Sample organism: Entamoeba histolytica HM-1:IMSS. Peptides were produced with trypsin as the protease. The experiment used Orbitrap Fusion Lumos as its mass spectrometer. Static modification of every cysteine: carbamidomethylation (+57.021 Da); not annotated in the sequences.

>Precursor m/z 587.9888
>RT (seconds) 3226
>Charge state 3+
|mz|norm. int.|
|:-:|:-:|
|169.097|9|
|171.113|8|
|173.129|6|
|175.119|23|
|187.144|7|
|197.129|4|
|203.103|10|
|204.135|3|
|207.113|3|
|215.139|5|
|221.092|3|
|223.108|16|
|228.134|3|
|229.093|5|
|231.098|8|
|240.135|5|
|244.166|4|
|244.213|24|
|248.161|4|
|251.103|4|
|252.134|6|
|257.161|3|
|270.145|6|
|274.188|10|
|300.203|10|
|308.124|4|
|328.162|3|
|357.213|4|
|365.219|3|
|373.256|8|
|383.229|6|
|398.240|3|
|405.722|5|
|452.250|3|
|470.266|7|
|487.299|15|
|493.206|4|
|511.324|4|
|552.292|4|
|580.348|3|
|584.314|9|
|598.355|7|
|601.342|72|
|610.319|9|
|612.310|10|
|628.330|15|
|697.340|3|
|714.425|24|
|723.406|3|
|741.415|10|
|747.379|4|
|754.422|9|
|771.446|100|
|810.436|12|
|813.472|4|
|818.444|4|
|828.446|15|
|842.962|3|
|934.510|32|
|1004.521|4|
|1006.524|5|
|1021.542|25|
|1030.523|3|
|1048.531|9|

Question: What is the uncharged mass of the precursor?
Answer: 1760.945 Da; that is (m/z − 1.00728) times 3.

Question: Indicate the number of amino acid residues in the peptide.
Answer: The peptide has 16 residues.

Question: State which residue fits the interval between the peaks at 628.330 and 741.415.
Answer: The gap is 113.085, which matches leucine or isoleucine (L/I), residue mass 113.084.

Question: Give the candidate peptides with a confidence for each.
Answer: TEKPATLSYGINNVVR
Match confidence: 99%

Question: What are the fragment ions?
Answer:
ion	m/z
y7	771.446
y5	601.342
y8	934.510
y9	1021.542
y6	714.425
y1	175.119
internal-SY-CO	223.108
y4	487.299
b6	628.330
b8	828.446
b8-H2O	810.436
b7	741.415
a2	203.103
y2	274.188
internal-PA	169.097
y5-NH3	584.314
y7-NH3	754.422
b6-H2O	610.319
b10	1048.531
internal-GI	171.113
y3	373.256
b2	231.098
internal-TL-CO	187.144
internal-PAT	270.145
internal-PAT-H2O	252.134
internal-PATL	383.229
b8-H2O++	405.722
internal-NN	229.093
internal-TL	215.139
internal-SY	251.103
internal-SYG	308.124
internal-TL-H2O	197.129
y9-NH3	1004.521
y2-NH3	257.161
internal-YG	221.092
internal-KPAT	398.240
internal-NNV	328.162
b10-H2O	1030.523
internal-IN	228.134
b7-H2O	723.406

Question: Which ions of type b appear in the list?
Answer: b2, b6, b7, b8 and b10.